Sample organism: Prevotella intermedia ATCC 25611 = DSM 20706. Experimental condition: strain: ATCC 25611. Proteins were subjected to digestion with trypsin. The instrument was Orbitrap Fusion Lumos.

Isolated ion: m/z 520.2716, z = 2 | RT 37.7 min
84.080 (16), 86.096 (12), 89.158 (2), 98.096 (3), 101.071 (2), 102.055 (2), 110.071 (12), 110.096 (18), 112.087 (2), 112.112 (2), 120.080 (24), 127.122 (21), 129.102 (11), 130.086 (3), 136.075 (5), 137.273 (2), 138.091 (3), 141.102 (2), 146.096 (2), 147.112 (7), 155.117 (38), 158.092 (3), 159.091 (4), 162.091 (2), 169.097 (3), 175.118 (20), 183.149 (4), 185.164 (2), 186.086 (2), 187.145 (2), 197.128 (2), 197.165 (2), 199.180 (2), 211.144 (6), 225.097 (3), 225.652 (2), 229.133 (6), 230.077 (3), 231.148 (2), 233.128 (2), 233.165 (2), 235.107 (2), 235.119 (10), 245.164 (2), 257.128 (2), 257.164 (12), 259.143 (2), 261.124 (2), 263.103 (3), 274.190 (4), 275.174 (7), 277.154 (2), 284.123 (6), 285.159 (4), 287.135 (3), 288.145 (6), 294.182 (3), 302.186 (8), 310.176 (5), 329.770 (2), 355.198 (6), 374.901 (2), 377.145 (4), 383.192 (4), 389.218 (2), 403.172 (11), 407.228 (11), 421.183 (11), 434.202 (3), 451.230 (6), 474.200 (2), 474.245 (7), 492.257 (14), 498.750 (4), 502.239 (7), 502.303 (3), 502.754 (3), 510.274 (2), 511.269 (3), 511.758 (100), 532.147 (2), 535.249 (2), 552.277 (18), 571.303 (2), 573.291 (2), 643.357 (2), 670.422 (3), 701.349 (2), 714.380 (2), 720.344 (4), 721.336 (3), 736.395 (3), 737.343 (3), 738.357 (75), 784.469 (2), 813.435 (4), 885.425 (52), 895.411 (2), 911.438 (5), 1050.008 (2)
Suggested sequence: (+26.02)-KFWTFER (confidence 0.85)
Mods: an acetaldehyde adduct on the N-terminus | Mass error: -0.1 ppm | Share of listed intensity explained: 56% | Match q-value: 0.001 | Taxon: Prevotella intermedia
Fragment matches:
K-NH3 immonium	84.08
E immonium	102.06
R-NH3 immonium	112.09
F immonium	120.08
a1	127.12
b1	155.12
y1-NH3	158.09
W immonium	159.09
y1	175.12
a2	274.19
b2-NH3	285.16
y2-NH3	287.14
b2	302.19
y3-NH3	434.20
y3	451.23
parent-H2O++	511.27
parent-NH3++	511.76
y4-NH3	535.25
y4	552.28
b4-H2O	571.30
y5-H2O	720.34
y5-NH3	721.34
y5	738.36
y6	885.43